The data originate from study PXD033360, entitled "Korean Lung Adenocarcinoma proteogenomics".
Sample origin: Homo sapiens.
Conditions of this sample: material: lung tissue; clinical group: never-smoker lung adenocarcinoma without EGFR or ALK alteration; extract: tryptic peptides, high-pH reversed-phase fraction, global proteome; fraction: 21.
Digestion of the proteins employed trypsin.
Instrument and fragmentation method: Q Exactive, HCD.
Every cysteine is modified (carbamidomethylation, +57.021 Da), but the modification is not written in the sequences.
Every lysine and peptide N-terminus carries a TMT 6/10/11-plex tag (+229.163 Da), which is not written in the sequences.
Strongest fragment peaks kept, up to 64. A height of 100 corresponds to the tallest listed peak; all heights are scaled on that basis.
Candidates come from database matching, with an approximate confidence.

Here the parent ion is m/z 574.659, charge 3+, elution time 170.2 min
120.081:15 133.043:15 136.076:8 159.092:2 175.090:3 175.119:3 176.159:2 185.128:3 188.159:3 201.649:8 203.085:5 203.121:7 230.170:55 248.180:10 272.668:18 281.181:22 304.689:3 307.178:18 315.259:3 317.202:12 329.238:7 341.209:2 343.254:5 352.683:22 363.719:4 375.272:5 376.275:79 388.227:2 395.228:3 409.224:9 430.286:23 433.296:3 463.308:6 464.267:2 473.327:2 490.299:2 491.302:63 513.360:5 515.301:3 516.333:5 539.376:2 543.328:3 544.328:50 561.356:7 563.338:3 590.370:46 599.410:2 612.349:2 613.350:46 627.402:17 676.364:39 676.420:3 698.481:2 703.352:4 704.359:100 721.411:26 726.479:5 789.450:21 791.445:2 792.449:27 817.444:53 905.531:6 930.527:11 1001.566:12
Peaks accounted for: [(376.275, "y1 +K"), (491.302, "y2 +D"), (590.370, "y3 +V"), (721.411, "y4 +M"), (792.449, "y5 +A"), (905.531, "y6 +I"), (317.202, "b1 +S"), (430.286, "b2 +L"), (544.328, "b3 +N"), (704.359, "b4 +C"), (817.444, "b5 +I"), (930.527, "b6 +I"), (1001.566, "b7 +A"), (516.333, "a3"), (676.364, "a4"), (789.450, "a5"), (175.090, "int. AM-CO"), (185.128, "int. IA"), (203.085, "int. AM"), (133.043, "immonium C(cam)"), (230.170, "cleaved tag")]
Peptide call: SLNCIIAMVDK [confident]
Modified residues: only the fixed ones
Chemical formula: C69[13C]8H134N16[15N]2O21S2
Calculated mass: 1720.9621 Da
Bonds covered: 10 of 10
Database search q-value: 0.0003
Source protein: Inositol polyphosphate 4-phosphatase type II (INPP4B, O15327)
Protein positions: 531-541
Species: Homo sapiens
Residues the ladder does not order: none